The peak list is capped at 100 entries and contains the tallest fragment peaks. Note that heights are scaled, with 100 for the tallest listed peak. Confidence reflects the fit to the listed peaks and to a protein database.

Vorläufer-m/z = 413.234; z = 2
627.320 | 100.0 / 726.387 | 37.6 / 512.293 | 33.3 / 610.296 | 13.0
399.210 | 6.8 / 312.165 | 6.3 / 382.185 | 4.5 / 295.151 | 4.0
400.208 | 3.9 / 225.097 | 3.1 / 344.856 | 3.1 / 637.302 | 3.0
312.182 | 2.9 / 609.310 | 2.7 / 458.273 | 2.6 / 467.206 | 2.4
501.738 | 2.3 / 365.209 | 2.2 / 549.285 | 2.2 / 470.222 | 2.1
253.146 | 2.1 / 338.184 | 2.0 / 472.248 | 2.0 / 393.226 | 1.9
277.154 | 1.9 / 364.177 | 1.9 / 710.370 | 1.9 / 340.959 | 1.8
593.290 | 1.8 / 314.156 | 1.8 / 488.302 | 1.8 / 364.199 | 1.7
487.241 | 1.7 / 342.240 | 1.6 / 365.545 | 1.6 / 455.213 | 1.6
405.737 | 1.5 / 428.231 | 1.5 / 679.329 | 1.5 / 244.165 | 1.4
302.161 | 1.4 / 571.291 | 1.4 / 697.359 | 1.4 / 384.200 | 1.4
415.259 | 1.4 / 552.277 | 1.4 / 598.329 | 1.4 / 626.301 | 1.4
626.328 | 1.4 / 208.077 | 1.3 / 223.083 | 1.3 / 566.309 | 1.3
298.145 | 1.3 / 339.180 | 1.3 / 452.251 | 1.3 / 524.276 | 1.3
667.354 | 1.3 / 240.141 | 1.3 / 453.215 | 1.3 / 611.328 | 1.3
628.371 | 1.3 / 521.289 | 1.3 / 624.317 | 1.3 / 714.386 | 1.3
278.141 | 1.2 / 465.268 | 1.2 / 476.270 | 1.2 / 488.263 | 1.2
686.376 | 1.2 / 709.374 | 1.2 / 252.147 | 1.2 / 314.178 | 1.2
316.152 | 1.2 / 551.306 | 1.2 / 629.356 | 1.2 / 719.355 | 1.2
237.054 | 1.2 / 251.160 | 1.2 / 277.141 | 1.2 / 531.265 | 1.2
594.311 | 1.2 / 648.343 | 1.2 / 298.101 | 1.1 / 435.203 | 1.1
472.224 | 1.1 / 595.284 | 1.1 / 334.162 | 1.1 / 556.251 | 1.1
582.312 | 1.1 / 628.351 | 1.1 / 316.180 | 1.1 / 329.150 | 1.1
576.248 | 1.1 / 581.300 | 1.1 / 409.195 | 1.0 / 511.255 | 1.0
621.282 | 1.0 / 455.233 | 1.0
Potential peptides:
  VVDLSHR - 0.99
Formula: C35H60N12O11; Calculated monoisotopic mass: 824.4505 Da; Bonds covered: 4 of 6; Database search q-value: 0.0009; Organism: Brucella abortus; Measured neutral mass: 824.453 Da
Marked peaks: 627.32 (y5), 726.39 (y6), 512.29 (y4), 610.30 (y5-NH3), 399.21 (y3), 382.19 (y3-NH3), 295.15 (y2-NH3), 225.10 (SH internal), 609.31 (y5-H2O), 338.18 (LSH internal), 316.15 (DLS internal)

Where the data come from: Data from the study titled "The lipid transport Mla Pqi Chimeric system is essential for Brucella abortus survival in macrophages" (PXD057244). The specimen is from Brucella abortus. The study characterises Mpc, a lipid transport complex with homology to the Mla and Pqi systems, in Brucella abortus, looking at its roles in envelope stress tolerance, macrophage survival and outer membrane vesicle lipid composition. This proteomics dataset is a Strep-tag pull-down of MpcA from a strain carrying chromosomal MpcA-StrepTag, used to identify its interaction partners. Conditions of this sample: material: cell lysate; extract: Strep-tag affinity pull-down of MpcA (MagStrep XT beads). The digestion used trypsin. Instrument = timsTOF Pro.